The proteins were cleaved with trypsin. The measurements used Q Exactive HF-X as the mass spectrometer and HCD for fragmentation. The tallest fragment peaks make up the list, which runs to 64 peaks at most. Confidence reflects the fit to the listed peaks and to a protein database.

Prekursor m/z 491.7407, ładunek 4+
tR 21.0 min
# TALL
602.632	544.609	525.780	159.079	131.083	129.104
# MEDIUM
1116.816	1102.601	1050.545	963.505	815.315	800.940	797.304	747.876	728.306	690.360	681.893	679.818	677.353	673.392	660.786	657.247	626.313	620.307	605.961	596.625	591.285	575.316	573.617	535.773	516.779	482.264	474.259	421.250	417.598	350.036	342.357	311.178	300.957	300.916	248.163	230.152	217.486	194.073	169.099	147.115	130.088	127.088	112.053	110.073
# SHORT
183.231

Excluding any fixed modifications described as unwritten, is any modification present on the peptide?
None.

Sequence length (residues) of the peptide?
The peptide is 19 residues long.

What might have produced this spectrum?
SASSHDTEVSGTKTEQATK - 99%

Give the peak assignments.
147.115	y(1)
248.163	y(2)
677.353	y(6)
963.505	y(9)
482.264	y(9)^2+
1050.545	y(10)
525.780	y(10)^2+
575.316	y(11)^2+
690.360	y(13)^2+
747.876	y(14)^2+
544.609	y(15)^3+
573.617	y(16)^3+
602.632	y(17)^3+
626.313	y(18)^3+
159.079	b(2)
815.315	b(8)
129.104	y(1)-H2O
130.088	y(1)-NH3
230.152	y(2)-H2O
516.779	y(10)-H2O^2+
797.304	b(8)-H2O
131.083	a(2)
110.073	immonium H